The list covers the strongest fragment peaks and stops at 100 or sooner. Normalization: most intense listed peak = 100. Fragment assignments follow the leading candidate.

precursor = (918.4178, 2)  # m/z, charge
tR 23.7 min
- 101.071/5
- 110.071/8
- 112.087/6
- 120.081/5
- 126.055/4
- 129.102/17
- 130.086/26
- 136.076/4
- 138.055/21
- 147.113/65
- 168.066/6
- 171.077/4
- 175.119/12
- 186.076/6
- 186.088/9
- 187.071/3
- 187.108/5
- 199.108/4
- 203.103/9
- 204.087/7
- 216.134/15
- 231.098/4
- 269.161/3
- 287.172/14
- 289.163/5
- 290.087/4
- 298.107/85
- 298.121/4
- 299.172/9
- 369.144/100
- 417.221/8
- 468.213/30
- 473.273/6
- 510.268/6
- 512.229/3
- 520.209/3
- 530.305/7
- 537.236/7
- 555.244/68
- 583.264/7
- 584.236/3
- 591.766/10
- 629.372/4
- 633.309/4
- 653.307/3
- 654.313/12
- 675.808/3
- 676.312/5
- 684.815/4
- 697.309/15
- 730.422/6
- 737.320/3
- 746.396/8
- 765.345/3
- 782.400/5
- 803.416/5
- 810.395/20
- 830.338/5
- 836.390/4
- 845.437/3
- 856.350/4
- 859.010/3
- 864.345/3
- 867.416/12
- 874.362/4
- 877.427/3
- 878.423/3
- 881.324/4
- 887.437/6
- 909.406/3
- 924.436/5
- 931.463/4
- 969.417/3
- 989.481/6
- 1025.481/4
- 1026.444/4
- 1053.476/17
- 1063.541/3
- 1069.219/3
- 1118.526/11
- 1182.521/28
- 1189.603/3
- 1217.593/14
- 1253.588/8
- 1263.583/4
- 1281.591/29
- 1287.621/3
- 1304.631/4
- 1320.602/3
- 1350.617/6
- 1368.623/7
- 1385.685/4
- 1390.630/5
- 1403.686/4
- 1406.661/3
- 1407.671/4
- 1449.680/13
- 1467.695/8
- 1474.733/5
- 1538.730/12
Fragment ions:
| m/z | ion |
|---|---|
| 110.071 | imm. H |
| 129.102 | y1-H2O |
| 130.086 | y1-NH3 |
| 147.113 | y1 |
| 186.088 | b2 |
| 187.071 | int. GE |
| 187.108 | int. VS |
| 298.107 | y2 |
| 299.172 | b3 |
| 369.144 | y3 |
| 468.213 | y4 |
| 512.229 | int. NLM(+15.99)H |
| 537.236 | y5-H2O |
| 555.244 | y5 |
| 583.264 | b5 |
| 591.766 | b11++ |
| 633.309 | b6-CH4SO |
| 654.313 | y6 |
| 675.808 | b13-H2O++ |
| 676.312 | b13-H2O++ isotope |
| 684.815 | b13++ |
| 697.309 | b6 |
| 746.396 | b7-CH4SO |
| 765.345 | y7-H2O |
| 782.400 | a7 |
| 803.416 | b8-CH4SO |
| 810.395 | b7 |
| 867.416 | b8 |
| 909.406 | prec-H2O++ |
| 924.436 | b9 |
| 969.417 | y9 |
| 989.481 | b10-CH4SO |
| 1025.481 | a10 |
| 1026.444 | y10 |
| 1053.476 | b10 |
| 1118.526 | b11-CH4SO |
| 1182.521 | b11 |
| 1217.593 | b12-CH4SO |
| 1253.588 | a12 |
| 1263.583 | b12-H2O |
| 1281.591 | b12 |
| 1304.631 | b13-CH4SO |
| 1350.617 | b13-H2O |
| 1368.623 | b13 |
| 1390.630 | y13 |
| 1403.686 | b14-CH4SO |
| 1449.680 | b14-H2O |
| 1467.695 | b14 |
| 1474.733 | b15-CH4SO |
| 1538.730 | b15 |
Rank 1: ANLM(+15.99)HNLGGEEVSVAC(+47.98)K [90%]
PTMs: oxidation on M4 and trioxidation on C16
Calculated monoisotopic mass: 1834.8189 Da
Error: +1.1 ppm
Explained intensity: 74%
Cleavages seen: 15 of 16
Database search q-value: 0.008

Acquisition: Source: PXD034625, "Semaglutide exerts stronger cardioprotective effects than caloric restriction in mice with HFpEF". The analysed material came from Mus musculus. Peptides were produced with trypsin as the protease. Ion dissociation was performed by HCD.